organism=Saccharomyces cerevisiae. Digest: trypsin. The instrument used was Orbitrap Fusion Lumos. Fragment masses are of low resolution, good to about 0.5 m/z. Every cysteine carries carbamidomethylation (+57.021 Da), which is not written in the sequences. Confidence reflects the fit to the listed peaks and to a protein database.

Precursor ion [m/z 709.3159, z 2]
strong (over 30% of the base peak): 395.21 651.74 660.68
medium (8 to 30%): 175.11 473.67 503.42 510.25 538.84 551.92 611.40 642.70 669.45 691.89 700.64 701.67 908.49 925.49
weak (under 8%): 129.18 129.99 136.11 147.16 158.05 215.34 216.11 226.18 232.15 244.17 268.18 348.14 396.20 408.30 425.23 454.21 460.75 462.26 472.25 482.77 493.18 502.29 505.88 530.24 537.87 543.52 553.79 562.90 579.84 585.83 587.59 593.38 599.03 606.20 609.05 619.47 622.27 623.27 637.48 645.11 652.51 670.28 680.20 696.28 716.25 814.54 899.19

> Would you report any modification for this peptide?
Yes, it has phosphorylation on S6.

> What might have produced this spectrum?
1) QDLDRS[+79.9663]IDYGR (confidence 99%)

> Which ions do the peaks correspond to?
ion	m/z
imm. Y	136.11
y1-NH3	158.05
y1	175.11
a2	216.11
b2-H2O	226.18
y2	232.15
b2	244.17
y3	395.21
y3 isotope	396.20
b4-H2O	454.21
b4	472.25
y7 2+	473.67
y4-NH3	493.18
y4	510.25
y9-H3PO4 2+	538.84
b5-NH3	611.40
precursor-H3PO4 2+	660.68
precursor-H2O 2+	700.64
b7	908.49
b8-H3PO4	925.49

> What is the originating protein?
Kinetochore protein SLK19 (SLK19, Q08581), residues 67 to 77.

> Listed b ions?
b2, b4 and b7.

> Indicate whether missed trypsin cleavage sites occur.
Yes, 1; the enzyme did not cut after R5.

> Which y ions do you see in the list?
y1, y2, y3, y4 and y7.